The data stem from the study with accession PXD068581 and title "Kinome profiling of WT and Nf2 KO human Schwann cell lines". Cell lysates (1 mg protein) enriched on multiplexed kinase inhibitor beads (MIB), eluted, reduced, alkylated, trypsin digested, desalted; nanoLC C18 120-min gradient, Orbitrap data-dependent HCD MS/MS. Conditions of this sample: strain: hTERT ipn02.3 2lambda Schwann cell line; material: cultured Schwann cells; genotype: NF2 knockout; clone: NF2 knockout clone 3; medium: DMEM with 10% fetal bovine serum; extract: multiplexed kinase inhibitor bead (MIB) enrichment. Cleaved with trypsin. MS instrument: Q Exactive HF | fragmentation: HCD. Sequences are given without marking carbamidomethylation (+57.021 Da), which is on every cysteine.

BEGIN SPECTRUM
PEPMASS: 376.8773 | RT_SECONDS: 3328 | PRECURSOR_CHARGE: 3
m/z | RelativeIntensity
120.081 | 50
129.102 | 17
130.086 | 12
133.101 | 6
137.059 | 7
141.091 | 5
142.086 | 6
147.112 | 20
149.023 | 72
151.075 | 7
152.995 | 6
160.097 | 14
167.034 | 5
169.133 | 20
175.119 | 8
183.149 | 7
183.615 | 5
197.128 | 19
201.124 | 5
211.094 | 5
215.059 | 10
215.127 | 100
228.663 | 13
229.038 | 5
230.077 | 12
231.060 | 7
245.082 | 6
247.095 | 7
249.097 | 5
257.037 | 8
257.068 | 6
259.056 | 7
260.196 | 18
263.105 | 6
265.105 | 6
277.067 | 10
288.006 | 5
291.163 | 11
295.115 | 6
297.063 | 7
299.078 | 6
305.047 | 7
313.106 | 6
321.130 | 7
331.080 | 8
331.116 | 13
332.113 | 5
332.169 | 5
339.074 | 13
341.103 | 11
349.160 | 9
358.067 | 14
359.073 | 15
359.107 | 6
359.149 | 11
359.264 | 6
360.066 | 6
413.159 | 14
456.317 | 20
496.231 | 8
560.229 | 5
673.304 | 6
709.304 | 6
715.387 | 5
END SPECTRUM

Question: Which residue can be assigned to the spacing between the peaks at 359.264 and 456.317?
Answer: The separation is 97.053, consistent with proline (P) at residue mass 97.053.

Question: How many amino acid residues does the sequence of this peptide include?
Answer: The peptide is 9 residues long.

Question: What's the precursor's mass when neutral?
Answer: Result 1127.610 Da; calc: (m/z − 1.00728) × 3.

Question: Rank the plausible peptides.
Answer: M(ox)QHFLPVLK (prob. 99%)

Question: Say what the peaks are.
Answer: 120.081 is immonium F, 129.102 is y(1)-H2O, 130.086 is y(1)-NH3, 147.112 is y(1), 228.663 is y(4)++, 260.196 is y(2), 349.160 is b(3)-CH4SO, 359.264 is y(3), 413.159 is b(3), 456.317 is y(4), 496.231 is b(4)-CH4SO, 560.229 is b(4)

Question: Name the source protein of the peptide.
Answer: Importin-7 (IPO7, O95373), residues 174 to 182.

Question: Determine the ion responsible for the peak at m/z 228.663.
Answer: The annotation at m/z 228.663 is y(4)++, which stands for the last 4 residues (PVLK), charge 2+.